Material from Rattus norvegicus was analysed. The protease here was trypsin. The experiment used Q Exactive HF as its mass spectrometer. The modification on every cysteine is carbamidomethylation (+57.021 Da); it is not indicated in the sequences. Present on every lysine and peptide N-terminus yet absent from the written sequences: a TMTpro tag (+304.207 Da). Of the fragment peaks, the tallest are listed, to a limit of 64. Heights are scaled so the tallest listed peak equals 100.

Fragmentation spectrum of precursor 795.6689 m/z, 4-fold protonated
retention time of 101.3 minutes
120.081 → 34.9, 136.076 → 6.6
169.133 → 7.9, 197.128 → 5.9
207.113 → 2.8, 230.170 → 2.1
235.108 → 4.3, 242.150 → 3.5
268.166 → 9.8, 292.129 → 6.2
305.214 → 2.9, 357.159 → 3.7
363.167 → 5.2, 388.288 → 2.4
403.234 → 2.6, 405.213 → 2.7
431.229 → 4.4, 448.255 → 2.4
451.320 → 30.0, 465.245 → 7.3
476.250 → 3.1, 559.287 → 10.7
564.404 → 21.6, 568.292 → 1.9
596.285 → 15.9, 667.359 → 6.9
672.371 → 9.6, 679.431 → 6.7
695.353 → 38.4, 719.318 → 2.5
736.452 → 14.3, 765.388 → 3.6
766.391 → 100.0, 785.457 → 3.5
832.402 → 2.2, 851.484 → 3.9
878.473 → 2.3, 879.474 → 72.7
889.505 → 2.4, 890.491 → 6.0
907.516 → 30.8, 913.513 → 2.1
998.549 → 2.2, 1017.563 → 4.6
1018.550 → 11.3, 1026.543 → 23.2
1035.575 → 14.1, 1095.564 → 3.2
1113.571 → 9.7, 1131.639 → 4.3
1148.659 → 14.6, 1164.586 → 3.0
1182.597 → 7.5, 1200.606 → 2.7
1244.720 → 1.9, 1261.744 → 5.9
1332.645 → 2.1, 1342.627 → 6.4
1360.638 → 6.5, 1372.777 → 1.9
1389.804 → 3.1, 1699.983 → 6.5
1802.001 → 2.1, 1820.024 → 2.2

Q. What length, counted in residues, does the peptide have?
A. It contains 23 residues.

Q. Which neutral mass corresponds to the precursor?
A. Result 3178.646 Da; calc: (m/z − 1.00728) × 4.

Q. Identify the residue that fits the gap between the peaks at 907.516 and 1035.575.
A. Measured gap 128.059 versus residue mass 128.059: a match to glutamine (Q).

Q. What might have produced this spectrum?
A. CMVALFSSCPVAYQILQGNGDLK - very high, 99%

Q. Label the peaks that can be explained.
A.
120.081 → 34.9 imm F, 136.076 → 6.6 imm Y
169.133 → 7.9 internal-PV-CO, 197.128 → 5.9 internal-PV
207.113 → 2.8 internal-FS-CO, 230.170 → 2.1 ?
235.108 → 4.3 internal-FS, 242.150 → 3.5 internal-QI
268.166 → 9.8 internal-PVA, 292.129 → 6.2 internal-YQ
305.214 → 2.9 intact tag, 357.159 → 3.7 internal-CPV
363.167 → 5.2 internal-AYQ, 388.288 → 2.4 ?
403.234 → 2.6 ?, 405.213 → 2.7 internal-YQI
431.229 → 4.4 internal-PVAY, 448.255 → 2.4 ?
451.320 → 30.0 y1, 465.245 → 7.3 b1
476.250 → 3.1 internal-AYQI, 559.287 → 10.7 internal-PVAYQ
564.404 → 21.6 y2, 568.292 → 1.9 a2
596.285 → 15.9 b2, 667.359 → 6.9 a3
672.371 → 9.6 internal-PVAYQI, 679.431 → 6.7 y3
695.353 → 38.4 b3, 719.318 → 2.5 ?
736.452 → 14.3 y4, 765.388 → 3.6 ?
766.391 → 100.0 b4, 785.457 → 3.5 ?
832.402 → 2.2 ?, 851.484 → 3.9 a5
878.473 → 2.3 ?, 879.474 → 72.7 b5
889.505 → 2.4 y6-H2O, 890.491 → 6.0 y6-NH3
907.516 → 30.8 y6, 913.513 → 2.1 ?
998.549 → 2.2 a6, 1017.563 → 4.6 y7-H2O
1018.550 → 11.3 y7-NH3, 1026.543 → 23.2 b6
1035.575 → 14.1 y7, 1095.564 → 3.2 b7-H2O
1113.571 → 9.7 b7, 1131.639 → 4.3 y8-NH3
1148.659 → 14.6 y8, 1164.586 → 3.0 ?
1182.597 → 7.5 b8-H2O, 1200.606 → 2.7 b8
1244.720 → 1.9 y9-NH3, 1261.744 → 5.9 y9
1332.645 → 2.1 a9, 1342.627 → 6.4 b9-H2O
1360.638 → 6.5 b9, 1372.777 → 1.9 y10-NH3
1389.804 → 3.1 y10, 1699.983 → 6.5 ?
1802.001 → 2.1 y14-H2O, 1820.024 → 2.2 y14

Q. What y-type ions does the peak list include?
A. y1, y2, y3, y4, y6, y7, y8, y9, y10 and y14.

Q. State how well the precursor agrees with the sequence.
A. theoretical_mz=795.6691; error=-0.3 ppm.